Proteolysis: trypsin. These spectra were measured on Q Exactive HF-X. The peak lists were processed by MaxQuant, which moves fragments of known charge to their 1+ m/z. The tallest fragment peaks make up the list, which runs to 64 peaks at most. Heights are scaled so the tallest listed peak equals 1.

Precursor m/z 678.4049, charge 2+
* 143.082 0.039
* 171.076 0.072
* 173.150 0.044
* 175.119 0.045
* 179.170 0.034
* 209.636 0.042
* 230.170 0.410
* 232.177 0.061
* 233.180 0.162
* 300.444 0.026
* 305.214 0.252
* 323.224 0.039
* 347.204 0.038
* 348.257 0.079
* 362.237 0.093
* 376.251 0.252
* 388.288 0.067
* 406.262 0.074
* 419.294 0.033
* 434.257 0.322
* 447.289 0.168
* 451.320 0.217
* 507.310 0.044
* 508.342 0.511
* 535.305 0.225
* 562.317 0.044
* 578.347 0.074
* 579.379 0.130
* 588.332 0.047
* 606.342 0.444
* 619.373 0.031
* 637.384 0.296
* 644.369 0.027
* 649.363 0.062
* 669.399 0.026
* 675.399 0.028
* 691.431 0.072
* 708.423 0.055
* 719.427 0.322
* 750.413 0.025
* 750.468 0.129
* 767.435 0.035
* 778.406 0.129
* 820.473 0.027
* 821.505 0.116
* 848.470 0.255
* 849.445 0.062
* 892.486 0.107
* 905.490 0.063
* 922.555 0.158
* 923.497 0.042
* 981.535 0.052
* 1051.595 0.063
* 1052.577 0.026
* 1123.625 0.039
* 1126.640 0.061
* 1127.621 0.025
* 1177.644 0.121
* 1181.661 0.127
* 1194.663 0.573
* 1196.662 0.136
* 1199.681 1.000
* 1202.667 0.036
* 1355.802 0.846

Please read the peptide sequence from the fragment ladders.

The precursor sits at m/z 678.4049 with charge 2+, so the neutral mass is 1354.795 Da.

Start at 19.018 (water plus a proton) and follow the y series from the C-terminus:
y1 451.320: +432.302 = K(+304.21)
y2 508.342: +57.022 = G
y3 637.384: +129.042 = E
y4 750.468: +113.084 = L/I
y5 821.505: +71.037 = A
y6 922.555: +101.050 = T
Spacing between the final y ion and MH+: 433.25 = E with the terminal +304.21

The b series goes from the N-terminus, and its starting value is a proton (1.007):
b1 434.257: +433.250 = E with the terminal +304.21
b2 535.305: +101.048 = T
b3 606.342: +71.037 = A
b4 719.427: +113.085 = L/I
b5 848.470: +129.043 = E
b6 905.490: +57.020 = G
Delta mass, final b ion to full peptide (MH+ minus water): 432.30 = K(+304.21)

It matches [+304.2071]-ETAIEGK[+304.2071], which is 1354.795 Da by calculation. Caveat: nothing in these steps tells L from I.

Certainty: 0.98
Labelled peaks: 305.214: tag ion, 406.262: a1, 434.257: b1, 451.320: y1, 507.310: a2, 508.342: y2, 535.305: b2, 578.347: a3, 588.332: b3-H2O, 606.342: b3, 619.373: y3-H2O, 637.384: y3, 669.399: p-H2O²⁺, 691.431: a4, 719.427: b4, 750.468: y4, 820.473: a5, 821.505: y5, 848.470: b5, 905.490: b6, 922.555: y6, 1355.802: p